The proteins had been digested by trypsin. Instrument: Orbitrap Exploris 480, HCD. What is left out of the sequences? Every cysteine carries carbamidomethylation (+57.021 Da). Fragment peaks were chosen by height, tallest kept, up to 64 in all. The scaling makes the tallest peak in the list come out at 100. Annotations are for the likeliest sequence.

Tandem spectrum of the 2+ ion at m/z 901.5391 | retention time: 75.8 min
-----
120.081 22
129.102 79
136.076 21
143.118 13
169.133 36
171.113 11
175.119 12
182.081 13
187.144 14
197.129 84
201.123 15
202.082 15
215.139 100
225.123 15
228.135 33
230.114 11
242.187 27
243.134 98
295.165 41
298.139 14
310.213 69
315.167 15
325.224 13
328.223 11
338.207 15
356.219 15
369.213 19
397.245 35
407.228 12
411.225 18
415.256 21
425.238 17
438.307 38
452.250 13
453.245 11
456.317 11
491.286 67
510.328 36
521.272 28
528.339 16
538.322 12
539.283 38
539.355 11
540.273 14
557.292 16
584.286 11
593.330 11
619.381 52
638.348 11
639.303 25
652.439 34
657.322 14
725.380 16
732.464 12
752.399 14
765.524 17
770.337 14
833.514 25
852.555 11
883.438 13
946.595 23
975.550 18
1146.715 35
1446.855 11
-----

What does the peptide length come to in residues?
The peptide has 16 residues.

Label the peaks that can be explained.
182.081	y_1 +Y
295.165	y_2 +I
491.286	y_4 +PV
619.381	y_5 +K
732.464	y_6 +L
833.514	y_7 +T
946.595	y_8 +L
1146.715	y_10 +SL
1446.855	y_13 +NSV
243.134	b_2 +EL
356.219	b_3 +L
557.292	b_5 +NS
225.123	b_2-H2O
338.207	b_3-H2O
452.250	b_4-H2O
539.283	b_5-H2O
638.348	b_6-H2O
725.380	b_7-H2O
215.139	a_2
328.223	a_3
169.133	PV-CO internal
197.129	PV internal
201.123	SL internal
202.082	NS internal
228.135	LN internal
242.187	LK internal
310.213	PVI internal
315.167	LNS internal
325.224	KPV internal
415.256	SLLT internal
438.307	LKPV internal
456.317	LTLK internal
136.076	imm. Y

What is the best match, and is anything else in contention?
#1 ELLNSVSLLTLKPVIY (confidence 0.99)

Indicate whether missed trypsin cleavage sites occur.
Missed cleavages: none.

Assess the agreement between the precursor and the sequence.
m/z calculated: 901.5373. Resulting error: +2.0 ppm.

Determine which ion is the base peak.
The ion a_2 gives the peak at m/z 215.139; it corresponds to the first 2 residues (EL), charge 1+, minus CO.